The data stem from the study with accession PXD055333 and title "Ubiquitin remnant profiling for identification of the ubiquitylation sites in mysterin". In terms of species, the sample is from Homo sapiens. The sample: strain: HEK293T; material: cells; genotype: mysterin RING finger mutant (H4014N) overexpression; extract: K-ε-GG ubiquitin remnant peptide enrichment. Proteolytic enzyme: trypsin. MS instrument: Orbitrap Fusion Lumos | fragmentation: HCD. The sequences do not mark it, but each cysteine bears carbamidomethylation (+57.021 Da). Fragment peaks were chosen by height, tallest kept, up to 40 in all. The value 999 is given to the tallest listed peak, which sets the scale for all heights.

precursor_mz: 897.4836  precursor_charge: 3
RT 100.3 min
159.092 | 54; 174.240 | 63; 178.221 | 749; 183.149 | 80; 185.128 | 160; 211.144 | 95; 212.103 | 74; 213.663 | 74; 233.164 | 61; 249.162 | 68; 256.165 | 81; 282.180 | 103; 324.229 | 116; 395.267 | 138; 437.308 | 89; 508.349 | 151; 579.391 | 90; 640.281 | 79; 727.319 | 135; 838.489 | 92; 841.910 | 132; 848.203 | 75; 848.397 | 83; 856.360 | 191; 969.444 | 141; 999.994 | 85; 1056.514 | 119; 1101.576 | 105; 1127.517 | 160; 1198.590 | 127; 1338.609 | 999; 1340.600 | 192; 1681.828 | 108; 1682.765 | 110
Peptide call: ALAPLLLAFVTK(gg)PNSALESCSFAR
How sure: fairly high, 90%
Share of listed intensity explained: 56%
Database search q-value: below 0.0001
Protein match: Ran GTPase-activating protein 1 (RANGAP1, P46060)
Protein's organism: Homo sapiens
Measured neutral mass: 2689.429 Da
Residues whose order the peaks leave open: A1-L2, P4-L6, A8-K12, P13-N14, S15-A16, C20-R24
Fragment matches: 1338.609 is y12 | 856.360 is y7 | 185.128 is b2 | 1127.517 is y10 | 508.349 is int. PLLLA | 969.444 is y8 | 395.267 is int. LAPL | 727.319 is y6 | 324.229 is int. PLL | 282.180 is int. LAP | 211.144 is int. PL | 579.391 is b6 | 999.994 is y17(2+) | 256.165 is b3 | 183.149 is int. PL-28 | 640.281 is y5 | 212.103 is int. PN